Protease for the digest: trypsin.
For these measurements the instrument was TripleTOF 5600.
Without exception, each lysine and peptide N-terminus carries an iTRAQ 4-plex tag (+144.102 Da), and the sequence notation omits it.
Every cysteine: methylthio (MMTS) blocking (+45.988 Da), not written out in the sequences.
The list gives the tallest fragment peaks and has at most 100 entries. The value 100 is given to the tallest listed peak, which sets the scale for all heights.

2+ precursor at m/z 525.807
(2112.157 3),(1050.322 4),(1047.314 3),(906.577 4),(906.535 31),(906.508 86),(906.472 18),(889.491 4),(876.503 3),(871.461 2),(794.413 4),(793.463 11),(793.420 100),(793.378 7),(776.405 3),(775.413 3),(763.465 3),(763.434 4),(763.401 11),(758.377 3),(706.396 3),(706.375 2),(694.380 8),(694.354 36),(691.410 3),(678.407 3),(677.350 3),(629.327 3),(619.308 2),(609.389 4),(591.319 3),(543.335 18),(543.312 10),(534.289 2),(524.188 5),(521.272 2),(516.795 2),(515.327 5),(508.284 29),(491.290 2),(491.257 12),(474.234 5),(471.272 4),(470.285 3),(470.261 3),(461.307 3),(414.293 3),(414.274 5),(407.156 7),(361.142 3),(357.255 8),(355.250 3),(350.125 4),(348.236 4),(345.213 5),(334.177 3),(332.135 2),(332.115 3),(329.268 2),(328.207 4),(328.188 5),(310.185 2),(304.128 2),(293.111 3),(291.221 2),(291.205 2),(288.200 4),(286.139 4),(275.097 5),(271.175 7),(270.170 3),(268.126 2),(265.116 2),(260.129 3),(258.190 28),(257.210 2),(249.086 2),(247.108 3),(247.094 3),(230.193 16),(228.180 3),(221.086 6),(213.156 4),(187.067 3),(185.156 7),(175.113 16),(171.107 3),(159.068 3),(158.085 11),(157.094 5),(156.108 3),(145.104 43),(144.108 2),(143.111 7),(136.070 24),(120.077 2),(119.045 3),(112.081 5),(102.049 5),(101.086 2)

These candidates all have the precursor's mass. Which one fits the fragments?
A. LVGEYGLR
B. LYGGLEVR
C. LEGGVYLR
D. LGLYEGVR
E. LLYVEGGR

LVGEYGLR, labeled A. The counts of b and y ions that match are 10 for A, 3 for B, 5 for C, 3 for D and 3 for E.

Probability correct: 0.98
Annotation: 288.200 (y_2); 508.284 (y_4); 694.354 (y_6); 793.420 (y_7); 258.190 (b_1); 357.255 (b_2); 543.335 (b_4); 706.396 (b_5); 763.401 (b_6); 876.503 (b_7); 271.175 (y_2-NH3); 491.257 (y_4-NH3); 619.308 (y_5-H2O); 775.413 (y_7-H2O); 776.405 (y_7-NH3); 329.268 (a_2); 515.327 (a_4); 516.795 (parent-H2O++); 268.126 (int VGE-H2O); 286.139 (int VGE); 334.177 (int YGL); 407.156 (int GEYG)